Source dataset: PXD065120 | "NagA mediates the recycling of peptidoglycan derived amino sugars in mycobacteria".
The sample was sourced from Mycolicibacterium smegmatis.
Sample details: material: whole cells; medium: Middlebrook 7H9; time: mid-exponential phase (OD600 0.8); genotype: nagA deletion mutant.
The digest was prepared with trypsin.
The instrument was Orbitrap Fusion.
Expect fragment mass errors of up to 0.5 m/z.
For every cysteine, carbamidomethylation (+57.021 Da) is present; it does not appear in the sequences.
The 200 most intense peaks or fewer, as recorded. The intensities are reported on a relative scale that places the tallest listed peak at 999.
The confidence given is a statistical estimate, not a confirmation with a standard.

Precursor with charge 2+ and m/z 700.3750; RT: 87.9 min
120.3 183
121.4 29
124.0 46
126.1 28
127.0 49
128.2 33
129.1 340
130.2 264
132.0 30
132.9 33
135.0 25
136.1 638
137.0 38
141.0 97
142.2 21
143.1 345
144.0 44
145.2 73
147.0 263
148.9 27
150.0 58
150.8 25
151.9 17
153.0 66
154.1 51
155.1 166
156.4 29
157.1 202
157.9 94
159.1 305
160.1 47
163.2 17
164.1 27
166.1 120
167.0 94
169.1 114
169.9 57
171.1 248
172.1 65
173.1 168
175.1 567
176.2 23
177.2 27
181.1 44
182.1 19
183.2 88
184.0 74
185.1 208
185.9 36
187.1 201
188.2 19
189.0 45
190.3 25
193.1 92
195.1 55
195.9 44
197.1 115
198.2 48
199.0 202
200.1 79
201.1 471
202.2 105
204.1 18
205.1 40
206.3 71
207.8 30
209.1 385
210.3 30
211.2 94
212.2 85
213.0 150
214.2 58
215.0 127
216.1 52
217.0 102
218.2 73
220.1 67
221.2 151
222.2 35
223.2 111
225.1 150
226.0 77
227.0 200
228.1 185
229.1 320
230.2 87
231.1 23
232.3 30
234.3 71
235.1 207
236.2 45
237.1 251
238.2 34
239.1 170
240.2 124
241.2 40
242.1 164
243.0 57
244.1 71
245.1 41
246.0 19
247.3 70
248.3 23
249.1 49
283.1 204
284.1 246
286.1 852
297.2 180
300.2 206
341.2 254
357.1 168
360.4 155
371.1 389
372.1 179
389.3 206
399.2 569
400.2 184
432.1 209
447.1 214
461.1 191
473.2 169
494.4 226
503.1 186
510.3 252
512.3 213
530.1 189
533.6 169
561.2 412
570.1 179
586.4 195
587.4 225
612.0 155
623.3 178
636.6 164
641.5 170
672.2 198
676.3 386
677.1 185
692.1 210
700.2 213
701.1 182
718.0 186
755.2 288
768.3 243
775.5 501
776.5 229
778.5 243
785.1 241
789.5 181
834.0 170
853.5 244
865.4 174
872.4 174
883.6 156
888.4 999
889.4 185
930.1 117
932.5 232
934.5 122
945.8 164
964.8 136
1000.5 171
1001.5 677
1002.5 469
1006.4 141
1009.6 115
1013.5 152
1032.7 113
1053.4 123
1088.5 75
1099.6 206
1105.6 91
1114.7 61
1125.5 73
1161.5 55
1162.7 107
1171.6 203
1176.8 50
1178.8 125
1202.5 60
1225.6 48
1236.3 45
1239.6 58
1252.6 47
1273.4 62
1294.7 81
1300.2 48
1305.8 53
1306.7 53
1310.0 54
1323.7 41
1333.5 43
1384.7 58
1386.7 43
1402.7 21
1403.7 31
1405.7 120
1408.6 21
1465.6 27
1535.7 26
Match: DLGLIIVDEEQR, probability 0.99
Modifications: none | Molecular formula: C60H102N16O22 | Theoretical neutral mass: 1398.7355 Da | Mass error: -0.0 ppm | Species: Mycolicibacterium smegmatis | Neutral mass: 1398.735 Da
Peak identities: y1 at 175.1, y3 at 432.1, y4 at 561.2, y5 at 676.3, y6 at 775.5, y7 at 888.4, y8 at 1001.5, y9 at 1114.7, y10 at 1171.6, y10 2+ at 586.4, b2 at 229.1, b3 at 286.1, b4 at 399.2, b5 at 512.3, b11 at 1225.6, y1-H2O at 157.1, b2-H2O at 211.2, b5-H2O at 494.4, a2 at 201.1, b4 M+1 at 400.2, y5 M+1 at 677.1, y6 M+1 at 776.5, y7 M+1 at 889.4, y8 M+1 at 1002.5